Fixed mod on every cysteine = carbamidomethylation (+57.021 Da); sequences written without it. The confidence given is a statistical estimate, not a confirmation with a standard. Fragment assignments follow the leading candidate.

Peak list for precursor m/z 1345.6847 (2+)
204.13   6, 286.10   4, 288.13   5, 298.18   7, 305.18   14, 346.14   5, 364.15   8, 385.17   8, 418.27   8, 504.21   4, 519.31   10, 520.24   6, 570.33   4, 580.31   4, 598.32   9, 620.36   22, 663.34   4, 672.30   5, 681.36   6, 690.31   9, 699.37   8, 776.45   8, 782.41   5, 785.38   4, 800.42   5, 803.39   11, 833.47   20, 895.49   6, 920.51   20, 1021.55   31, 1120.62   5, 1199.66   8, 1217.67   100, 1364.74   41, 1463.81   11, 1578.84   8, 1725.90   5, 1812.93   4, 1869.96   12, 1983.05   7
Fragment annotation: 204.13 -> y2; 288.13 -> b3-H2O; 298.18 -> int PVT; 305.18 -> y3; 346.14 -> int TFN[Deamidated]-H2O; 364.15 -> int TFN[Deamidated]; 418.27 -> y4; 504.21 -> b5-H2O; 519.31 -> y5; 620.36 -> y6; 690.31 -> b7-H2O; 776.45 -> y8; 803.39 -> b8-H2O; 833.47 -> y9; 920.51 -> y10; 1021.55 -> y11; 1120.62 -> y12; 1199.66 -> y13-H2O; 1217.67 -> y13; 1364.74 -> y14; 1463.81 -> y15; 1578.84 -> y16; 1725.90 -> y17; 1812.93 -> y18; 1869.96 -> y19; 1983.05 -> y20
Matches: {"GTFN[Deamidated]TSVLGSFDVFPVTSGGVTTLTGK": "strong, 95%"}
Modifications: deamidation on N4 | Theoretical neutral mass: 2689.3487 Da | Bond coverage: 18 of 26 | Protein match: Hypothetical lipoprotein (Fjoh_0405, A5FMX3) | Protein positions: 97-123 | Precursor neutral mass: 2689.355 Da

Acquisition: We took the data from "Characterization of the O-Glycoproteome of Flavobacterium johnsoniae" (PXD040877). Material from Flavobacterium johnsoniae UW101 was analysed. Sample conditions: strain: UW101; extract: SDS-PAGE gel bands, trypsin digest. Proteins were proteolysed with trypsin. The mass spectrometer was Orbitrap Fusion Lumos.